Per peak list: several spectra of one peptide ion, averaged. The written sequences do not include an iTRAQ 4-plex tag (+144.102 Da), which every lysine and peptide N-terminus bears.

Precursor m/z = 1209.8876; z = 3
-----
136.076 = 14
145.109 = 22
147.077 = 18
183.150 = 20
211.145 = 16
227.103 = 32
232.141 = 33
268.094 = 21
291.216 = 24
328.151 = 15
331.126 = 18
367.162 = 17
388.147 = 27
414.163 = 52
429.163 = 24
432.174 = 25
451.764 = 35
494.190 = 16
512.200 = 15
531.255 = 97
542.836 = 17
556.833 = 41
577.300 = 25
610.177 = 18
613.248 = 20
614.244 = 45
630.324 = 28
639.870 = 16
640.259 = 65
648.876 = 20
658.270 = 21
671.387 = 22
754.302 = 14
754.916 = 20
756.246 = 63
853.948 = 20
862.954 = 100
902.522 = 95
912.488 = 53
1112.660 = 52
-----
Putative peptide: SPSDVKPLPSPDTDVPLS(ph)SVEIENPETS(ph)DQ
Posterior probability: 35%
Lower-ranked matches: SPSDVKPLPSPDTDVPLSS(ph)VEIENPETS(ph)DQ 35%; SPSDVKPLPSPDTDVPLS(ph)SVEIENPET(ph)SDQ 5%; SPSDVKPLPSPDTDVPLSS(ph)VEIENPET(ph)SDQ 5%; something else 20%
Fragment matches, assuming the first: cleaved tag = 145.11; y1 = 147.08; int PL-CO = 183.15; int PL = 211.15; int PE = 227.10; b1 = 232.14; int PET = 328.15; y3-H3PO4 = 331.13; int PDTD = 429.16; y4-H3PO4 = 432.17; b6++ = 451.76; b4 = 531.26; b8++ = 556.83; int PETS(ph)D = 610.18; int PSPDTD = 613.25; b5 = 630.32; b10-H2O++ = 639.87; b10++ = 648.88; y6-H3PO4 = 658.27; int PSDVK = 671.39; b12++ = 754.92; y6 = 756.25; b14-H2O++ = 853.95; b14++ = 862.95; b6 = 902.52; b15++ = 912.49; b8 = 1112.66

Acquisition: The sample analysed here came from Plasmodium falciparum. Which fragmentation method? HCD.